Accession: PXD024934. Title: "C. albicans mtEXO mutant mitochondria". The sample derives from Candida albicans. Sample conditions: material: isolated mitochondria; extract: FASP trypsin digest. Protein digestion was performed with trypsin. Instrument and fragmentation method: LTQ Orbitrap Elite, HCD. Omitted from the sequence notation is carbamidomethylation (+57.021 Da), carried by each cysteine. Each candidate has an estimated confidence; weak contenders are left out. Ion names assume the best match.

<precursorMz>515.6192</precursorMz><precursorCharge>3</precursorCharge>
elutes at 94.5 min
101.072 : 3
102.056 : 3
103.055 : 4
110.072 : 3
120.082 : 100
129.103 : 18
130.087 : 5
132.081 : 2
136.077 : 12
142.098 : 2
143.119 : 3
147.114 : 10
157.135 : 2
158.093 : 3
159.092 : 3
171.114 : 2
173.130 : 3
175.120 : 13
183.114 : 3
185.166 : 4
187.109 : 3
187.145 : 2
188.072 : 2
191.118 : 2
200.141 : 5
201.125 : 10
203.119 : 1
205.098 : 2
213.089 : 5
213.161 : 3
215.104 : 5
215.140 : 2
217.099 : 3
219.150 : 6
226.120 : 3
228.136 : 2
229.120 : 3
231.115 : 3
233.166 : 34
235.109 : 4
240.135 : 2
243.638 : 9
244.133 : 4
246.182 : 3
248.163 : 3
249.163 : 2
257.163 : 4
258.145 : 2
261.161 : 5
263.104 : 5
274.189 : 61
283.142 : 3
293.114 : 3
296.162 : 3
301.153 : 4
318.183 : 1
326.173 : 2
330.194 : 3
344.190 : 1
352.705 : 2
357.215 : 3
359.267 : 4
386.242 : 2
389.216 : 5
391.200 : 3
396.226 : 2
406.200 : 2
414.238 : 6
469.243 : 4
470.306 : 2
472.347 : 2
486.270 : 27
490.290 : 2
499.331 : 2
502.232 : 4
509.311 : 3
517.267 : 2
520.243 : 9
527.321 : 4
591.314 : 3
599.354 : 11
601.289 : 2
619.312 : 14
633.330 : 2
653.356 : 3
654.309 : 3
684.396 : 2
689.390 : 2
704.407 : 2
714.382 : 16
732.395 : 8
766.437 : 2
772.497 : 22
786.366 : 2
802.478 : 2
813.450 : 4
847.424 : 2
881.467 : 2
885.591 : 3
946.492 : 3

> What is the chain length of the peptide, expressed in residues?
13 amino acid residues.

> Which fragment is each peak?
y1 (175.120) | y2 (274.189) | y3 (389.216) | y4 (486.270) | y4^2 (243.638) | y5 (599.354) | y6 (714.382) | y7 (813.450) | b2 (263.104) | b3 (391.200) | b4 (520.243) | b5 (619.312) | b6 (732.395) | b8 (946.492) | y1-NH3 (158.093) | y2-NH3 (257.163) | y4-NH3 (469.243) | b4-H2O (502.232) | b5-H2O^2 (301.153) | a2 (235.109) | a5 (591.314) | internal-VI-CO (185.166) | internal-VD-CO (187.109) | internal-EV-CO (201.125) | internal-PD (213.089) | internal-VI (213.161) | internal-VD (215.104) | internal-EV (229.120) | internal-KE-H2O (240.135) | internal-KE (258.145) | internal-DLP (326.173) | internal-KEV (357.215) | immonium E (102.056) | immonium F (120.082)

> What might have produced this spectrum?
{"FDKEVIVDLPDVR": 0.99}

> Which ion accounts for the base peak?
m/z 120.082 = immonium F; the immonium ion of phenylalanine.

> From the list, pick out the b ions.
b2, b3, b4, b5, b6 and b8.

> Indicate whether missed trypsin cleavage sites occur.
The enzyme failed to cut after K3, giving a count of 1.